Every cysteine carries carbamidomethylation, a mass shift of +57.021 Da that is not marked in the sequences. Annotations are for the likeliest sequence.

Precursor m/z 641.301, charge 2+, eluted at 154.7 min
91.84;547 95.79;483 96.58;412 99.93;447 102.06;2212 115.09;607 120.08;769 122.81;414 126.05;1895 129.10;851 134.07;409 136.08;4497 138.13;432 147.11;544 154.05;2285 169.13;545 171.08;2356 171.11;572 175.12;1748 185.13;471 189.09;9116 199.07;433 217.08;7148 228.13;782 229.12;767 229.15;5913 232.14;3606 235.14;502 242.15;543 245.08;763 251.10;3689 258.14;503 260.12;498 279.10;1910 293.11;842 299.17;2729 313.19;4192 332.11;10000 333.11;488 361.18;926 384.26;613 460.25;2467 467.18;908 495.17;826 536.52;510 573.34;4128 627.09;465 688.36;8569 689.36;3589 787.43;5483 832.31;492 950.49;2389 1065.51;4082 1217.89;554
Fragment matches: 102.06 [immonium E], 136.08 [immonium Y], 175.12 [y1], 189.09 [a2], 199.07 [b2-H2O], 217.08 [b2], 229.12 [internal DI], 232.14 [y2], 245.08 [internal ED], 251.10 [internal DY-CO], 279.10 [internal DY], 332.11 [b3], 361.18 [y3], 460.25 [y4], 467.18 [a4], 495.17 [b4], 573.34 [y5], 688.36 [y6], 787.43 [y7], 950.49 [y8], 1065.51 [y9]
Leading candidate: SEDYVDIVQ(deam)GR
How sure: 99%
Modified residues: deamidation on Q9
Chemical formula: C54H84N14O22
Protein match: Procollagen-lysine,2-oxoglutarate 5-dioxygenase 1 (PLOD1, Q02809)

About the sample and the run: The sample derives from Homo sapiens. The digestion used trypsin. Fragmentation type: HCD.